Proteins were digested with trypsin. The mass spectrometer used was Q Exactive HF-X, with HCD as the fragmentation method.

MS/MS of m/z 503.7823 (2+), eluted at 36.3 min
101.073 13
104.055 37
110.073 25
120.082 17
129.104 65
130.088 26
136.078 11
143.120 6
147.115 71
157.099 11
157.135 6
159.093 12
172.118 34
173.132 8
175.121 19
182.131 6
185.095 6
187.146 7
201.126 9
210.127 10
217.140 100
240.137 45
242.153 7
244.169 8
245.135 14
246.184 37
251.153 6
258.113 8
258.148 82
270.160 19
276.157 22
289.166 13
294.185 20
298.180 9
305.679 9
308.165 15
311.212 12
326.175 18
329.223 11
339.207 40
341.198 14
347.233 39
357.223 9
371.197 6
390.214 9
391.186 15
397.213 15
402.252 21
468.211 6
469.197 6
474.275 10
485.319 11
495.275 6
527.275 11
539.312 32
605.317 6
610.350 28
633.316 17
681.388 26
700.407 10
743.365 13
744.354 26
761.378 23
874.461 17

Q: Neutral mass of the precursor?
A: 1005.550 Da, found by subtracting 1.00728 from the m/z and multiplying the difference by 2.

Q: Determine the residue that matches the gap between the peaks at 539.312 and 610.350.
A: The two peaks differ by 71.038; this matches alanine (A), residue mass 71.037.

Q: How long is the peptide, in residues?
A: A total of 9 residues.

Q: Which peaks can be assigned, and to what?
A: immonium Q at 101.073; immonium H at 110.073; y1 at 175.121; a2 at 185.095; y4 2+ at 270.160; y2 at 289.166; a3 at 298.180; y5 2+ at 305.679; b3-H2O at 308.165; b3 at 326.175; y6 2+ at 341.198; b4 at 397.213; y3 at 402.252; y4 at 539.312; b6 at 605.317; y5 at 610.350; y6 at 681.388

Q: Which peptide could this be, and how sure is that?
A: (pyro)-QTIAAHLNR, probability 0.99